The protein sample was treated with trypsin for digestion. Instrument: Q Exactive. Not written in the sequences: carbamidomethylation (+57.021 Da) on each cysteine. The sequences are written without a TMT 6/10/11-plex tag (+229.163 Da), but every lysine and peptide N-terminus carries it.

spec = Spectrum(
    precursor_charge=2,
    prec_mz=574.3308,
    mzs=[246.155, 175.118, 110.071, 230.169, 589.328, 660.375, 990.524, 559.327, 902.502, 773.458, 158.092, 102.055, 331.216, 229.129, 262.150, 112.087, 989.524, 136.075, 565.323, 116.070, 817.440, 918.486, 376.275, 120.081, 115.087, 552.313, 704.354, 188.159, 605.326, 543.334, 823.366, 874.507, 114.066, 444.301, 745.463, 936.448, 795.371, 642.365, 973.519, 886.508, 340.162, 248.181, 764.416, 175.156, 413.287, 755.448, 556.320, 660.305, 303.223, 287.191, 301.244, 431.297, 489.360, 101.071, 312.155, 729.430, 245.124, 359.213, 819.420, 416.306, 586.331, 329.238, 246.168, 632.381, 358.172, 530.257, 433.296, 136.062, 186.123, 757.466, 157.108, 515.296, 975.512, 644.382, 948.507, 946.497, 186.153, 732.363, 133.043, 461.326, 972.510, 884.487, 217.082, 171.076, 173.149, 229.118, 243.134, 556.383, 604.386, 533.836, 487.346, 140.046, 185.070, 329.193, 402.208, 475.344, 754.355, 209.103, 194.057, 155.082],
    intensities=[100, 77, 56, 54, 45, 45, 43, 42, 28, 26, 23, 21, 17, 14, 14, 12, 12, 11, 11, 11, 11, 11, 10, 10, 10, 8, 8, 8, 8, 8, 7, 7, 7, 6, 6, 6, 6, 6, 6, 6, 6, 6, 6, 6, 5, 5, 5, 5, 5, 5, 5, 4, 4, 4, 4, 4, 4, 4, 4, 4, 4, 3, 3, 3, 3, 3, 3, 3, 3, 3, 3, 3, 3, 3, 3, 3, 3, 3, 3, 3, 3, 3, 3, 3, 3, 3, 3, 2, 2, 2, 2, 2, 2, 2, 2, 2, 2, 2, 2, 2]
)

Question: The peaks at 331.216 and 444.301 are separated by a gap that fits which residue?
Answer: A difference of 113.085 is observed; it matches leucine or isoleucine (L/I), residue mass 113.084.

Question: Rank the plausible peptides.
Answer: TLDTLEAR
P(correct): 0.99
Other possibilities: none

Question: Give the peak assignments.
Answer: 246.16: y2, 175.12: y1, 230.17: whole tag, 589.33: y5, 660.38: b4, 559.33: b3, 902.50: b6, 773.46: b5, 158.09: y1-NH3, 102.06: imm(E), 331.22: b1, 229.13: y2-NH3, 112.09: imm(R-NH3), 565.32: precursor-H2O++, 817.44: y7, 704.35: y6, 874.51: a6, 444.30: b2, 745.46: a5, 642.37: b4-H2O, 755.45: b5-H2O, 303.22: a1, 416.31: a2, 632.38: a4, 358.17: y3-NH3, 157.11: y1-H2O, 884.49: b6-H2O, 217.08: DT internal, 229.12: LD internal, 243.13: LE internal

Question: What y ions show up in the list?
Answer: y1, y2, y5, y6 and y7.

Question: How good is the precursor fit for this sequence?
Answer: +2.0 ppm, based on a calculated m/z of 574.3296.

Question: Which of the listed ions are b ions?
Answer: b1, b2, b3, b4, b5 and b6.